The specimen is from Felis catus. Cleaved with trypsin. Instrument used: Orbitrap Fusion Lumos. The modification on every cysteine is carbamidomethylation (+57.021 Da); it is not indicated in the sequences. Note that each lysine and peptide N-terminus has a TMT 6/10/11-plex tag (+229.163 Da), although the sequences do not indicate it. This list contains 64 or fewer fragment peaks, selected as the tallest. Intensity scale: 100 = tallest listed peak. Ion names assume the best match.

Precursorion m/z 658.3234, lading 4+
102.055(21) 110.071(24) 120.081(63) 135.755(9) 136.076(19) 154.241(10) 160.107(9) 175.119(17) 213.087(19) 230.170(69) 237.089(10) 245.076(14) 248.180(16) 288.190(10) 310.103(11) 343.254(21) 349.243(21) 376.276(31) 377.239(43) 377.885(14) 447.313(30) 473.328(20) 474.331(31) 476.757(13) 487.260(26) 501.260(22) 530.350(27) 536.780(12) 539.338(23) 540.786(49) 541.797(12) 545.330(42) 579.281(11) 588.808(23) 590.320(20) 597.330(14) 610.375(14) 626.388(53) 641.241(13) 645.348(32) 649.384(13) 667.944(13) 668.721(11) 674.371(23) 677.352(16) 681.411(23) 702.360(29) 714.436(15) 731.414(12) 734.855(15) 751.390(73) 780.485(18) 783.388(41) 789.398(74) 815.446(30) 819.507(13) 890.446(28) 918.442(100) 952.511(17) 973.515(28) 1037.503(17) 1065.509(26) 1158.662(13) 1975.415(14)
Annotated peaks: 376.28 (y1) | 447.31 (y2) | 731.41 (y4) | 677.35 (y10^2+) | 734.86 (y11^2+) | 783.39 (y12^2+) | 377.24 (b1) | 545.33 (b3) | 674.37 (b4) | 789.40 (b5) | 918.44 (b6) | 1065.51 (b7) | 530.35 (y3-CH4SO) | 645.35 (y10-CH4SO^2+) | 751.39 (y12-CH4SO^2+) | 349.24 (a1) | 890.45 (a6) | 102.06 (immonium E) | 110.07 (immonium H) | 120.08 (immonium F) | 230.17 (tag ion)
Candidate: FPAEDEFPDLSGHNNHM[+15.9949]AK 99%
PTMs: oxidation on M17 | Formula: C110[13C]8H174N28[15N]2O36S | Calculated monoisotopic mass: 2629.2637 Da | Explained intensity: 51% | Protein's organism: Felis catus | Measured neutral mass: 2629.264 Da
Another precursor seems to contribute: TNEQIHQLVAAYK (3+), giving 539.34 (y2) | 610.38 (y3) | 681.41 (y4) | 702.36 (b4) | 780.49 (y5) | 815.45 (b5) | 952.51 (b6)